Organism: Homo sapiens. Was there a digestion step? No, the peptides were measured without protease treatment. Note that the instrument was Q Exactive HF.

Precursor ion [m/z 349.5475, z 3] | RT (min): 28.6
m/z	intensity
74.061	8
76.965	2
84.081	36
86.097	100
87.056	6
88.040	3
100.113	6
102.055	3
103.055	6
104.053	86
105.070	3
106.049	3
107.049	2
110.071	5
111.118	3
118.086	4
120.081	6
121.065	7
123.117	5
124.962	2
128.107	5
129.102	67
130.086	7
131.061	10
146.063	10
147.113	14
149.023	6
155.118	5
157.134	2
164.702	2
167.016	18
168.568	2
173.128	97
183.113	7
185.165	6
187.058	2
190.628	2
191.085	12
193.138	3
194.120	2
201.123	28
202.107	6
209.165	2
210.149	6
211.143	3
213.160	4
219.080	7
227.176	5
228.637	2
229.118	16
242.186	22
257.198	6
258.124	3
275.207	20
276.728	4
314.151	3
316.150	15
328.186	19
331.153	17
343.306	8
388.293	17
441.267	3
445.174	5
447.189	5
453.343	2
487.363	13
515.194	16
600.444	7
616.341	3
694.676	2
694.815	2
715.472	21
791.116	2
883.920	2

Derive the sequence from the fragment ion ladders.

The precursor ion at m/z 349.5475 carries charge 3+, so its neutral mass is 1045.621 Da.

For the y series, read from the C-terminus and start from water plus a proton (19.018):
y1 147.113: +128.095 = K
y2 275.207: +128.094 = K
y3 388.293: +113.086 = L/I
y4 487.363: +99.070 = V
y5 600.444: +113.081 = L/I
y6 715.472: +115.028 = D
Final y -> MH+: 331.16 = a gap of unknown composition

From a start of one proton (1.007), the b ions read from the N-terminal end:
b2 219.080: +218.073 = maybe A + M(+15.99), or M + S; order not shown
b4 447.189: +228.109 = maybe D + L/I, or E + V, or M + P; order not shown

Between the cleavages of b 219.080 and y 715.472, by the precursor mass: 113.08 = L/I

Together the steps give <gap 218.073>LDLVLKK, with each open stretch written as its mass. Any L could be I.

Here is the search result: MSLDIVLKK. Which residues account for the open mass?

218.073 = MS (calculated 218.073)
The peptide's calculated mass is 1045.621 Da.

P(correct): 99%
What each peak is: 74.061 y1++, 84.081 K-NH3 immonium, 86.097 L/I immonium, 88.040 D immonium, 104.053 M immonium, 129.102 y1-H2O, 130.086 y1-NH3, 147.113 y1, 191.085 a2, 219.080 b2, 257.198 y2-H2O, 275.207 y2, 314.151 b3-H2O, 316.150 internal-SLD, 328.186 internal-DIV, 388.293 y3, 441.267 internal-LDIV, 447.189 b4, 487.363 y4, 600.444 y5, 715.472 y6